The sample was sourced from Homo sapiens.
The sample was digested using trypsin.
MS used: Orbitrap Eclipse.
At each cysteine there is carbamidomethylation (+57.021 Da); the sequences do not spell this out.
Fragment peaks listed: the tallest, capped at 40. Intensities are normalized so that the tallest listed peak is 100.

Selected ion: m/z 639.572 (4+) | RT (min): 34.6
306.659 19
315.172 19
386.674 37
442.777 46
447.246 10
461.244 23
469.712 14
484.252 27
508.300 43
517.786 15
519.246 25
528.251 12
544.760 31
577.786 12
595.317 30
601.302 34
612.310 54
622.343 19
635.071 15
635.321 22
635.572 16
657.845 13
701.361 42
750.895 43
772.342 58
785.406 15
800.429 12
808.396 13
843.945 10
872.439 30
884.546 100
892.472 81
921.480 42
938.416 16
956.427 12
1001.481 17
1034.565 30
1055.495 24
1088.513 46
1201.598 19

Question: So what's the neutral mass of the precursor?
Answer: Using (m/z − 1.00728) × 4, the mass is 2554.259 Da.

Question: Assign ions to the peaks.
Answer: y4 (508.300), y5 (622.343), y6 (785.406), y7 (872.439), y8 (1001.481), y9 (1088.513), y9(2+) (544.760), y10 (1201.598), y10(2+) (601.302), y11(2+) (657.845), y12(2+) (701.361), y13(2+) (750.895), y14(2+) (800.429), y15(2+) (843.945), y16(2+) (892.472), y16(3+) (595.317), b4 (484.252), b5 (612.310), b5(2+) (306.659), b6 (772.342), b6(2+) (386.674), b8 (956.427), b9 (1055.495), b9(2+) (528.251), b10(2+) (577.786), b8-H2O (938.416), b8-H2O(2+) (469.712), b9-H2O(2+) (519.246), prec-H2O(4+) (635.071), prec-NH3(4+) (635.321), prec-NH3(4+) iso1 (635.572)

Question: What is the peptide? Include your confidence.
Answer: RTPEQCPSVVSLLSESYNPHVR
Confidence: 99%
Other contenders: -

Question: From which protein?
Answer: 26S proteasome non-ATPase regulatory subunit 1 (PSMD1, Q99460), residues 628 to 649.

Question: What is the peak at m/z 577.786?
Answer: Assignment for m/z 577.786: b10(2+), i.e. the first 10 residues (RTPEQCPSVV), charge 2+.

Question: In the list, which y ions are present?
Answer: y4, y5, y6, y7, y8, y9, y10, y11, y12, y13, y14, y15 and y16.

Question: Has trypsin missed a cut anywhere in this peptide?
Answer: The count is 1, after R1.